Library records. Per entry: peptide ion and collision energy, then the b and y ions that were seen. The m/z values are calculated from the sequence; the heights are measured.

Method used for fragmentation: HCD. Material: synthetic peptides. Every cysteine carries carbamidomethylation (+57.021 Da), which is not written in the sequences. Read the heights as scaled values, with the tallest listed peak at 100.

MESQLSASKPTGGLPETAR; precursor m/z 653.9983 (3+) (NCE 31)
998.527 (100) = y10
261.090 (66) = b2
573.299 (62) = y5
850.452 (51) = y17++
686.365 (43) = y14++
742.907 (34) = y15++
743.405 (26) = y7
287.153 (25) = y5++
499.767 (18) = y10++
800.426 (16) = y8
476.181 (14) = b4
563.814 (14) = y11++
175.119 (13) = y1
642.849 (13) = y13++
901.474 (12) = y9
348.122 (12) = b3
914.974 (11) = y18++
347.204 (8) = y3
607.330 (8) = y12++
806.936 (7) = y16++
1213.654 (6) = y12
1126.621 (4) = y11
246.156 (4) = y2
589.265 (4) = b5
1371.723 (3) = y14
893.438 (3) = b18++
637.806 (3) = b13++
476.246 (2) = y4
676.297 (2) = b6
834.366 (1) = b8
1484.807 (1) = y15
1284.691 (1) = y13
343.695 (1) = y6++

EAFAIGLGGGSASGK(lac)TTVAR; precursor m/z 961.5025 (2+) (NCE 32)
175.119 (100) = y1
1220.623 (77) = y13
1390.729 (42) = y15
201.087 (26) = b2
1163.601 (23) = y12
589.298 (18) = b6
532.277 (16) = b5
891.489 (13) = y8
816.425 (12) = b9
419.193 (11) = b4
348.155 (10) = b3
446.272 (10) = y4
873.446 (9) = b10
1106.580 (9) = y11
345.224 (6) = y3
804.457 (6) = y7
1747.886 (5) = b19
1118.548 (4) = b13
547.320 (2) = y5
960.479 (1) = b11

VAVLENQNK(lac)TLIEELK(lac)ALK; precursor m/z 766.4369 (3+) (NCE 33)
902.519 (100) = y7
1015.603 (85) = y8
171.113 (51) = b2
270.181 (44) = b3
1128.688 (40) = y9
773.477 (39) = y6
531.350 (33) = y4
1229.735 (32) = y10
331.234 (30) = y3
644.434 (28) = y5
147.113 (26) = y1
260.197 (16) = y2
868.452 (12) = b8
1068.568 (11) = b9
512.308 (10) = b5
383.265 (10) = b4
1169.616 (9) = b10
534.788 (9) = b9++
754.409 (8) = b7
626.351 (5) = b6
585.312 (5) = b10++
1282.700 (5) = b11
1429.851 (4) = y11
1395.784 (2) = b12
508.305 (1) = y8++
1543.894 (1) = y12
762.917 (1) = b13++
641.854 (1) = b11++

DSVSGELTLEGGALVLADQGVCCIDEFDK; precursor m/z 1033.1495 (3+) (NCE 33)
147.113 (100) = y1
653.278 (58) = y5
1086.423 (49) = y8
1242.513 (42) = y10
262.140 (33) = y2
1216.569 (33) = b13
926.392 (27) = y7
538.251 (22) = y4
203.066 (21) = b2
409.208 (20) = y3
688.315 (17) = b7

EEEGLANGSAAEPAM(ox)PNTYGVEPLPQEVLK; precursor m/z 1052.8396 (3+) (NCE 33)
923.556 (100) = y8
713.419 (81) = y6
1208.688 (59) = y11
1052.599 (44) = y9
1371.752 (19) = y12
842.451 (18) = y15++
1683.895 (17) = y15
1151.667 (14) = y10
1472.800 (8) = y13
147.113 (8) = y1
260.197 (7) = y2
558.241 (7) = b5
259.092 (7) = b2
357.213 (6) = y6++
488.308 (6) = y4
629.278 (6) = b6
359.265 (6) = y3
826.503 (4) = y7
616.366 (3) = y5
388.135 (2) = b3
462.282 (2) = y8++

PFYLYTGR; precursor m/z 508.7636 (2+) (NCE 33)
175.119 (100) = y1
772.399 (95) = y6
919.467 (53) = y7
245.128 (38) = b2
609.336 (34) = y5
496.251 (29) = y4
408.192 (12) = b3
333.188 (6) = y3
232.140 (4) = y2

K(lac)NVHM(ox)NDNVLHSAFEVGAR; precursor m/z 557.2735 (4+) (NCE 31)
836.426 (100) = y8
175.119 (79) = y1
487.246 (77) = y9++
303.178 (71) = y3
402.246 (45) = y4
678.357 (44) = y6
531.289 (42) = y5
749.394 (34) = y7
464.203 (32) = b7++
315.166 (31) = b2
684.658 (28) = b18+++
414.235 (26) = b3
276.150 (21) = b4++
551.294 (17) = b4
973.485 (16) = y9
812.372 (13) = b6
246.156 (12) = y2
912.920 (11) = b15++
516.912 (9) = b13+++
927.399 (7) = b7
604.953 (7) = y16+++
493.233 (6) = b12+++
848.399 (5) = b14++
675.990 (5) = y18+++
406.690 (4) = b6++
764.879 (4) = y14++
774.865 (4) = b13++
906.926 (4) = y16++
637.976 (3) = y17+++
1086.569 (3) = y10
521.225 (2) = b8++
1140.510 (2) = b9
570.759 (2) = b9++
201.627 (2) = y4++
543.788 (1) = y10++

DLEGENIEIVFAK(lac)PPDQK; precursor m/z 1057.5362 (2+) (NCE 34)
584.304 (100) = y5
487.251 (12) = y4
229.118 (12) = b2
358.161 (8) = b3
784.420 (7) = y6
275.171 (5) = y2
771.352 (5) = b7
1002.525 (5) = y8
658.268 (3) = b6
390.198 (3) = y3
147.113 (3) = y1

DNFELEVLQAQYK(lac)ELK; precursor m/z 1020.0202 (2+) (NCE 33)
230.077 (100) = b2
1192.657 (75) = y9
377.146 (66) = b3
1291.726 (46) = y10
1079.573 (43) = y8
506.188 (42) = b4
589.356 (42) = y4
1420.768 (34) = y11
951.515 (32) = y7
752.419 (30) = y5
748.315 (28) = b6
260.197 (25) = y2
147.113 (25) = y1
619.272 (21) = b5

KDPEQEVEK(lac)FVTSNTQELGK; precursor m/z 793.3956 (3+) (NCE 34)
977.490 (100) = y9
1155.553 (47) = b9
876.442 (45) = y8
1076.558 (36) = y10
955.437 (35) = b8
204.134 (28) = y2
1302.621 (28) = b10
789.410 (24) = y7
826.394 (20) = b7
317.218 (19) = y3
727.326 (19) = b6
1223.627 (17) = y11
675.367 (16) = y6
244.129 (14) = b2
446.261 (14) = y4
578.280 (12) = b9++
147.113 (11) = y1
470.225 (9) = b4
1401.690 (9) = b11
598.283 (8) = b5
574.320 (8) = y5
651.814 (7) = b10++
341.182 (3) = b3
701.348 (2) = b11++
751.872 (2) = b12++
489.249 (2) = y9++
364.167 (1) = b6++